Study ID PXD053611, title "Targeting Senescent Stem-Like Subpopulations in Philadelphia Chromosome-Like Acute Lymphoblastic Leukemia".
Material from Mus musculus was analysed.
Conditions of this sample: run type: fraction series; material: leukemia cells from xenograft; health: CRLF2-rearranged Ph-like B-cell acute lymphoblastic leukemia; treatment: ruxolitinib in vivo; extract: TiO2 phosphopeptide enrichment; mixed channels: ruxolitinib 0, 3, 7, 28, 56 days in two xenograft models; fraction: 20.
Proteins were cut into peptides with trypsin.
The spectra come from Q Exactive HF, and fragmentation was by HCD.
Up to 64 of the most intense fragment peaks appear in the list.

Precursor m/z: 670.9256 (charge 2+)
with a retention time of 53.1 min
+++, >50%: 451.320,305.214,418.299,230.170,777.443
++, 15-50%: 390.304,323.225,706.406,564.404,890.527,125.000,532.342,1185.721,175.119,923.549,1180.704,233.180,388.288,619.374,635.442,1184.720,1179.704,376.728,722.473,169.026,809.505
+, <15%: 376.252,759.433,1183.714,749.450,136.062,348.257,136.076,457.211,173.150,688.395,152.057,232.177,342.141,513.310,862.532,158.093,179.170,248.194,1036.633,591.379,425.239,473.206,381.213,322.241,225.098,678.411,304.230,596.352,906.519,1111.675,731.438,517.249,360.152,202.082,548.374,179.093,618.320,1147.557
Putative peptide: (+304.21)-INSSAIK(+304.21), 99%
Mods: a TMTpro tag on the N-terminus and a TMTpro tag on K7 | Calculated monoisotopic mass: 1339.8320 Da | Precursor mass error: +3.4 ppm | Matched intensity: 54%
Labelled peaks: 451.320 is y1, 564.404 is y2, 635.442 is y3, 722.473 is y4, 809.505 is y5, 923.549 is y6, 418.299 is b1, 532.342 is b2, 619.374 is b3, 706.406 is b4, 777.443 is b5, 890.527 is b6, 906.519 is y6-17, 688.395 is b4-18, 759.433 is b5-18, 390.304 is a1, 591.379 is a3, 678.411 is a4, 749.450 is a5, 862.532 is a6, 202.082 is int(NS), 360.152 is int(NSSA), 305.214 is whole tag